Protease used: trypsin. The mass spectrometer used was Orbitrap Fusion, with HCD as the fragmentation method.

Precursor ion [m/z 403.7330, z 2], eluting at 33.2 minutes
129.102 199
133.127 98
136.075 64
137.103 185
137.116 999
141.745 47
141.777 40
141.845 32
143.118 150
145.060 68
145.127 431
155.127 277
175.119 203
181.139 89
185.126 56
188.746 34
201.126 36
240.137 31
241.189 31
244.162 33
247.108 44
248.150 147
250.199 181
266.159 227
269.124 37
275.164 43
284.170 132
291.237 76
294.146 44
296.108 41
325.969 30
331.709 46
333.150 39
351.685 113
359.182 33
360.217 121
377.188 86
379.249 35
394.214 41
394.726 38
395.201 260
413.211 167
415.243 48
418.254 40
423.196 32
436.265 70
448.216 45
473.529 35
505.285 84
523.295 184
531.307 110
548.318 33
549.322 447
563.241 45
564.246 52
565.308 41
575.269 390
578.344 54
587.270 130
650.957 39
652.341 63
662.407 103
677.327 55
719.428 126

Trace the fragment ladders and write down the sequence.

Given a precursor m/z of 403.7330 and a charge of 2+, the neutral mass equals 805.451 Da.

y ladder (C-terminus first), start = water + proton (19.018):
y1 155.127: +136.109 = K(+8.01)
y2 284.170: +129.043 = E
y3 413.211: +129.041 = E
y4 549.322: +136.111 = K(+8.01)
y5 662.407: +113.085 = L/I
y6 719.428: +57.021 = G
Delta (MH+ - last y): 87.03 = S

b ladder (N-terminus first), start = proton (1.007):
b2 145.060: +144.053 = a gap (could be G + S, in either order)
b 523.295: +378.235 = a gap, left open
b 652.341: +129.046 = E
Delta mass, final b ion to full peptide (MH+ minus water): 136.11 = K(+8.01)

Matched peptide: SGIK[+8.0142]EEK[+8.0142]. Calculated mass: 805.452 Da. Caveat: nothing in these steps tells L from I.

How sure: high
Fragment matches:
- y1-H2O, 137.12
- b2, 145.06
- y1, 155.13
- b3-H2O, 240.14
- y2-H2O, 266.16
- y4^2, 275.16
- y2, 284.17
- y5^2, 331.71
- y6^2, 360.22
- parent-H2O^2, 394.73
- y3-H2O, 395.20
- y3, 413.21
- internal GIK[+8.0142]E, 436.27
- b5-H2O, 505.29
- b5, 523.30
- y4-H2O, 531.31
- y4, 549.32
- b6, 652.34
- y5, 662.41
- y6, 719.43